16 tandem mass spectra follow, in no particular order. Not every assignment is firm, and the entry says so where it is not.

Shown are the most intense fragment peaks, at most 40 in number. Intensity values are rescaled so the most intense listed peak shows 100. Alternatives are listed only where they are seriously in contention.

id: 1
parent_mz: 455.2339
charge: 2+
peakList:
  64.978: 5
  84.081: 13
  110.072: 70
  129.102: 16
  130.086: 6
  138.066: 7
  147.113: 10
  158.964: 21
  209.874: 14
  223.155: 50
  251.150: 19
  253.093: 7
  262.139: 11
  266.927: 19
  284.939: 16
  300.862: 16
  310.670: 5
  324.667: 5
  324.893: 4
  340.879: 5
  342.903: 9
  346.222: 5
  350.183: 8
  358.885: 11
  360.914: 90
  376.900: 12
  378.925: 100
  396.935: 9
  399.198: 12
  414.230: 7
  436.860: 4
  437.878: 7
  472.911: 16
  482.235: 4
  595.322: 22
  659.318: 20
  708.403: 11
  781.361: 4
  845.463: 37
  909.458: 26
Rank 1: HILM(+15.99)HDK 0.99
Calculated monoisotopic mass: 908.4538 Da; Error: -0.6 ppm; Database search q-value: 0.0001; Organism: Nitrososphaera viennensis
Assignments: immonium K-NH3 at 84.08, immonium H at 110.07, y(1)-H2O at 129.10, y(1)-NH3 at 130.09, y(1) at 147.11, a(2) at 223.16, b(2) at 251.15, y(2) at 262.14, b(5)++ at 324.67, b(3)-H2O at 346.22, y(3) at 399.20, y(4)-CH4SO at 482.24, y(5)-CH4SO at 595.32, y(5) at 659.32, y(6)-CH4SO at 708.40, precursor at 909.46

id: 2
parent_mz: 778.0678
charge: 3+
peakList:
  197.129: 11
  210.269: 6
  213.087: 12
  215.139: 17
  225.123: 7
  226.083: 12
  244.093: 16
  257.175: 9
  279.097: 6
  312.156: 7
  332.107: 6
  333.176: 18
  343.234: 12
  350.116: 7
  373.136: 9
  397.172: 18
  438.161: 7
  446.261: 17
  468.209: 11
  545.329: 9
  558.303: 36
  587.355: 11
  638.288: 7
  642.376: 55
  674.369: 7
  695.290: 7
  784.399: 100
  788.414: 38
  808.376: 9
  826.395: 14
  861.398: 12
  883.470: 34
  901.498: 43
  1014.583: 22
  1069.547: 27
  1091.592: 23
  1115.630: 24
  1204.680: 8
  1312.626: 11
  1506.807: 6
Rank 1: ENPDLSGIYDLTLLNEVLGEK 0.99
Calculated monoisotopic mass: 2331.1846 Da; Error: -1.3 ppm; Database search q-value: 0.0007; Organism: Nitrososphaera viennensis
Assignments: b(2)-H2O at 226.08, b(2) at 244.09, y(3) at 333.18, b(4)-H2O at 438.16, y(4) at 446.26, y(5) at 545.33, y(6) at 674.37, y(7) at 788.41, b(8)-H2O at 808.38, b(8) at 826.40, y(8) at 901.50, y(9) at 1014.58, y(10) at 1115.63, y(13) at 1506.81

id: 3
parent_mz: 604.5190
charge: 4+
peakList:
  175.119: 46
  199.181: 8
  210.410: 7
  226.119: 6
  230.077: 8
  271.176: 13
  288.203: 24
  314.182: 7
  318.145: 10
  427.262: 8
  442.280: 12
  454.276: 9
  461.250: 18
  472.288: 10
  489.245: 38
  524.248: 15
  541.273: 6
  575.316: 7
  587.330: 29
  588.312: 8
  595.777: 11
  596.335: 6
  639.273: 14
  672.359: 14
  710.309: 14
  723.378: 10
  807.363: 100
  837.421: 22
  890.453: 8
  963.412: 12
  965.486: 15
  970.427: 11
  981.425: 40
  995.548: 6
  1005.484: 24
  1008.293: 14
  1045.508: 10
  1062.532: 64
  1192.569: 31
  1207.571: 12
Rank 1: TGDNVYM(+15.99)KYNDKYPADYADR 0.90
Calculated monoisotopic mass: 2414.0485 Da; Error: -0.7 ppm; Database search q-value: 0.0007; Organism: Nitrososphaera viennensis
Assignments: y(1) at 175.12, y(4) at 524.25, y(5) at 639.27, y(6) at 710.31, y(7) at 807.36, y(8) at 970.43

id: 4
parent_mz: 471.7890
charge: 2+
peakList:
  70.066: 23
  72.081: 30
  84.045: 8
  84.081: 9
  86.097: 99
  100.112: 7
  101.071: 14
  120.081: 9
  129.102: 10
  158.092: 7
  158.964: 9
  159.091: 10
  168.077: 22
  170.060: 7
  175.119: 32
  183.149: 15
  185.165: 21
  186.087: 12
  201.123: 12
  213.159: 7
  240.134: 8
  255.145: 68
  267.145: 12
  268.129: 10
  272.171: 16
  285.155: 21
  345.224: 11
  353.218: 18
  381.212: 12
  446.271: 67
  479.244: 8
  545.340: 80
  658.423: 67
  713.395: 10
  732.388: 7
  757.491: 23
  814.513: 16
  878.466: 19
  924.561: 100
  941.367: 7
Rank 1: QGVIVTGIR 0.99
Calculated monoisotopic mass: 941.5658 Da; Error: -2.5 ppm; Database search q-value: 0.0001; Organism: Nitrososphaera viennensis
Assignments: immonium V at 72.08, immonium Q-NH3 at 84.05, immonium L/I at 86.10, a(1) at 101.07, a(2) at 158.09, b(2)-H2O at 168.08, y(1) at 175.12, internal VI-CO at 185.17, b(2) at 186.09, internal VT at 201.12, internal VI at 213.16, b(3)-H2O at 267.15, b(3)-NH3 at 268.13, b(3) at 285.16, y(3) at 345.22, b(4)-NH3 at 381.21, y(4) at 446.27, y(5) at 545.34, y(6) at 658.42, y(7) at 757.49, y(8) at 814.51

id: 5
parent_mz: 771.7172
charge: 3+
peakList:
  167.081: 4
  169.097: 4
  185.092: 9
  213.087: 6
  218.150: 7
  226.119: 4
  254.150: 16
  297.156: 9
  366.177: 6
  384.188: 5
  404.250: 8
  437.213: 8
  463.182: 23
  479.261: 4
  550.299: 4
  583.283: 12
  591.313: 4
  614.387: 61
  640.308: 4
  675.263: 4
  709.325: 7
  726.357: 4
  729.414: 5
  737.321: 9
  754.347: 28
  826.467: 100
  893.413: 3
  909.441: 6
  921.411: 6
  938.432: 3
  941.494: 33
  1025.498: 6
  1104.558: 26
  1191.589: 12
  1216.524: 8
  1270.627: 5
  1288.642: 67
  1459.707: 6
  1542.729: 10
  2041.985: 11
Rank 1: ASIPAGASAQGNPSYDPDPLSVAK 0.90
Calculated monoisotopic mass: 2312.1285 Da; Error: +0.6 ppm; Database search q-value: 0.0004; Organism: Nitrososphaera viennensis
Assignments: internal PS-H2O at 167.08, internal PA at 169.10, internal PS at 185.09, internal DP at 213.09, y(2) at 218.15, internal PAG at 226.12, b(3)-H2O at 254.15, internal PAGA at 297.16, internal PAGAS at 384.19, y(4) at 404.25, internal PSYD at 463.18, b(6)-H2O at 479.26, b(7)-H2O at 550.30, y(6) at 614.39, internal PSYDPD at 675.26, y(7) at 729.41, y(8) at 826.47, y(9) at 941.49, b(12) at 1025.50, y(10) at 1104.56, y(11) at 1191.59, y(12)-H2O at 1270.63, y(12) at 1288.64, y(14) at 1459.71, y(21) at 2041.99

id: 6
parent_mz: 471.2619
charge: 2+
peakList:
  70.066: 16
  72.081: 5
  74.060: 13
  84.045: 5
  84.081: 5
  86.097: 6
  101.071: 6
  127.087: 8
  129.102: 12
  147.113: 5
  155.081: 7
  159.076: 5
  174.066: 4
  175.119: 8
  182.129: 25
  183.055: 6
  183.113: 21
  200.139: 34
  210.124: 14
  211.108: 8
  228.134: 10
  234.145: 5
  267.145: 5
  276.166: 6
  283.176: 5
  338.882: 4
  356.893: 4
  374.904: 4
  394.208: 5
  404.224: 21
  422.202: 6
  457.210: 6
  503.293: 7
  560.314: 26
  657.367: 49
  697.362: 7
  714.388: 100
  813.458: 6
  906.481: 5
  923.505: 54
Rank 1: QVGPGVQTR 0.99
Calculated monoisotopic mass: 940.5090 Da; Error: +0.2 ppm; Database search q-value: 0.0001; Organism: Nitrososphaera viennensis
Assignments: immonium P at 70.07, immonium V at 72.08, immonium T at 74.06, immonium Q-NH3 at 84.05, a(1) at 101.07, internal GP-CO at 127.09, internal GP at 155.08, y(1) at 175.12, a(2) at 200.14, b(2)-H2O at 210.12, b(2)-NH3 at 211.11, b(2) at 228.13, b(3)-H2O at 267.15, y(2) at 276.17, y(3) at 404.22, b(5)-NH3 at 422.20, y(4) at 503.29, y(5) at 560.31, y(6) at 657.37, y(7)-NH3 at 697.36, y(7) at 714.39, y(8) at 813.46

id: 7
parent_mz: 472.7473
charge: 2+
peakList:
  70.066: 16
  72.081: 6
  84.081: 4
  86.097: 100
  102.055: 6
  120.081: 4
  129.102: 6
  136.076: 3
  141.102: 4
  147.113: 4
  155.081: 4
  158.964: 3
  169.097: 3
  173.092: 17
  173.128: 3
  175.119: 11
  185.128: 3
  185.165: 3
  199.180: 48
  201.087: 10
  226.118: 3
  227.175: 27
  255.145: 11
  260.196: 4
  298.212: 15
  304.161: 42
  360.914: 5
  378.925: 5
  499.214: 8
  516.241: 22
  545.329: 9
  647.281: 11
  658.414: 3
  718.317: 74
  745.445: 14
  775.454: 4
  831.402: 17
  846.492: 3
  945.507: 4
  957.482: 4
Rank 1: ILAMPDER 0.99
Calculated monoisotopic mass: 943.4797 Da; Error: +0.4 ppm; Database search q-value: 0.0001; Organism: Nitrososphaera viennensis
Assignments: immonium P at 70.07, immonium L/I at 86.10, immonium E at 102.06, y(1) at 175.12, internal LA at 185.13, a(2) at 199.18, b(2) at 227.18, b(3) at 298.21, y(2) at 304.16, y(4)-NH3 at 499.21, y(4) at 516.24, y(5) at 647.28, y(6) at 718.32, y(7) at 831.40

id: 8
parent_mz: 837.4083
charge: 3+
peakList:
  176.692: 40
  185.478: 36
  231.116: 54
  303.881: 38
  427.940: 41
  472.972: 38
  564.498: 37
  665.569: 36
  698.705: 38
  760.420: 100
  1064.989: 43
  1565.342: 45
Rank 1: VMITDTAMQGGSTQDTITVNVEAK 0.60
Assignments: b(2) at 231.12, y(7) at 760.42

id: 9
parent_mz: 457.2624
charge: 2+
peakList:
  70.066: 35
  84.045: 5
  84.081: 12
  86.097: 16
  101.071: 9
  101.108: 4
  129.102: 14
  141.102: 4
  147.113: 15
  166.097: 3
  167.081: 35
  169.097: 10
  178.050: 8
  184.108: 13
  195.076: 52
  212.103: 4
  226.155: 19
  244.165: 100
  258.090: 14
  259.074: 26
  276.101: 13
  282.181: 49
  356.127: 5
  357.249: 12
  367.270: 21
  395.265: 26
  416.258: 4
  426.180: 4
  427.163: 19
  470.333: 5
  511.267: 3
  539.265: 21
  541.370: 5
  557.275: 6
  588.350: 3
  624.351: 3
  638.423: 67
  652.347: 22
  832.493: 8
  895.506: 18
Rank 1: unknown

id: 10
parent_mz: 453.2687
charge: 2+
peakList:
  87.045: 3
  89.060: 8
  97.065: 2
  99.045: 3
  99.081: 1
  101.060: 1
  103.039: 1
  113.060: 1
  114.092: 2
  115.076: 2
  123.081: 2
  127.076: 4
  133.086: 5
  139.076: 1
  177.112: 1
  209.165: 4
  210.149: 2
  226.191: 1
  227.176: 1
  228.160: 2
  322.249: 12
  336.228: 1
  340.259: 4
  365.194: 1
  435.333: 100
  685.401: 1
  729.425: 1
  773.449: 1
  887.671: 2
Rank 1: unknown

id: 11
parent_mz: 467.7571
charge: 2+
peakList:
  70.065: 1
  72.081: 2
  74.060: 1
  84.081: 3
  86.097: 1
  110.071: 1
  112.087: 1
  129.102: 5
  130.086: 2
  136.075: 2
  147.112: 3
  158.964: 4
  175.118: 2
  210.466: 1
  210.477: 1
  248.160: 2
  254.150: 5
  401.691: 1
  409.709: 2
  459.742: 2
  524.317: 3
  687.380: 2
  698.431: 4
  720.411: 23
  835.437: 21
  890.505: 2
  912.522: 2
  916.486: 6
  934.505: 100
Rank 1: none found

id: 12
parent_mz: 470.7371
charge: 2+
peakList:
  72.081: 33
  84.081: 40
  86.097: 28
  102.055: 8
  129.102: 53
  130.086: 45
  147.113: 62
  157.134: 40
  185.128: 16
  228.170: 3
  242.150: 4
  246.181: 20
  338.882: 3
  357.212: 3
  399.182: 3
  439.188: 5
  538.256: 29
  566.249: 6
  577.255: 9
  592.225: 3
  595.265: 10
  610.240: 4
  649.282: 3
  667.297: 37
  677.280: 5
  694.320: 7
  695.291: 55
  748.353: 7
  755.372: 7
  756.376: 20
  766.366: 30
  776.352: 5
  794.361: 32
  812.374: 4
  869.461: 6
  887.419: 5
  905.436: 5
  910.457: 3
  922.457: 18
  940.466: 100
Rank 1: no confident match

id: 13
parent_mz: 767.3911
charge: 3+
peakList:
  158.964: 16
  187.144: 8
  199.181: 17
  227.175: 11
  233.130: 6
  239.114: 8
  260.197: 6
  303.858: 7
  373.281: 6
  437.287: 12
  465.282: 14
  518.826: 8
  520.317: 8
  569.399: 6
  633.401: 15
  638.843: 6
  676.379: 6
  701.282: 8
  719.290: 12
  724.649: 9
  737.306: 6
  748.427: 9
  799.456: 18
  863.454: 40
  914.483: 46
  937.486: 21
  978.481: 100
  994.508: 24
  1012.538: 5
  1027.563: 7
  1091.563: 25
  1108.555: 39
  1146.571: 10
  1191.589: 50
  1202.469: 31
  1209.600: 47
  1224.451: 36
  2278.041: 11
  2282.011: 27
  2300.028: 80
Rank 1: unknown

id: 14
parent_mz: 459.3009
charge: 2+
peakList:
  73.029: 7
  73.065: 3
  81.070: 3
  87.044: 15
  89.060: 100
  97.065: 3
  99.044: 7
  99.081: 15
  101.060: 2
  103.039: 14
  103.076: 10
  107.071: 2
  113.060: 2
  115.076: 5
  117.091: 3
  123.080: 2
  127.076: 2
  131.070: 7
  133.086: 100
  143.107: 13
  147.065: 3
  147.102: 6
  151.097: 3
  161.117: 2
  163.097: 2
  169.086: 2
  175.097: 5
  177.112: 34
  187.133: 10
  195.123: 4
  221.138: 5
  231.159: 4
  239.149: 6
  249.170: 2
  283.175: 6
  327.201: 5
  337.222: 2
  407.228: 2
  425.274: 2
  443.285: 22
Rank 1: unknown

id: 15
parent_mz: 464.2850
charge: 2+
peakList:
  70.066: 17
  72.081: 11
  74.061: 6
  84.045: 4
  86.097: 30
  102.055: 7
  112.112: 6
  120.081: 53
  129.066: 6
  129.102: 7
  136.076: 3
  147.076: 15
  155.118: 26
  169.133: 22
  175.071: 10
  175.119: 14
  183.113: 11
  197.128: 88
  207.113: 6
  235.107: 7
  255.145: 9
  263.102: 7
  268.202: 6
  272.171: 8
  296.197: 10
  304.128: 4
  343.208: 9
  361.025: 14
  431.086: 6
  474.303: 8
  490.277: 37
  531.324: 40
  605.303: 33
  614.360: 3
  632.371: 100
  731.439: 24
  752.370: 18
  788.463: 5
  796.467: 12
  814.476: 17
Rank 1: VLTTPQRL 0.45
Assignments: immonium P at 70.07, immonium V at 72.08, immonium T at 74.06, immonium Q-NH3 at 84.05, immonium L/I at 86.10, b(3)-H2O at 296.20, y(5) at 614.36, b(7) at 796.47

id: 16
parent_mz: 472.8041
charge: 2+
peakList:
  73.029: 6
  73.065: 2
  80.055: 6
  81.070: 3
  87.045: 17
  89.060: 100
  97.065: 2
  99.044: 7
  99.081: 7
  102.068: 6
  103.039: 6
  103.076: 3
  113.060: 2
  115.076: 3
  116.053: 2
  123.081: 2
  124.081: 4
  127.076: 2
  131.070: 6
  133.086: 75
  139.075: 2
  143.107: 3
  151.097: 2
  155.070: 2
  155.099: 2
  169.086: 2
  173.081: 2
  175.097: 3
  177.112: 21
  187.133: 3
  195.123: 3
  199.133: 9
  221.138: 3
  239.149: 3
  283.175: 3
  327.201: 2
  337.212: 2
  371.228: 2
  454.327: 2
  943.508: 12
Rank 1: no confident match

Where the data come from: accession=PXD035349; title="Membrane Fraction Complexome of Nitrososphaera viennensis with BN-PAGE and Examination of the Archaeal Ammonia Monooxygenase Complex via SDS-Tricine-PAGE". The biological material was derived from Nitrososphaera viennensis EN76. Digested with trypsin. Spectra were acquired on Q Exactive HF. Charge deconvolution was applied to those fragments whose charge was readable.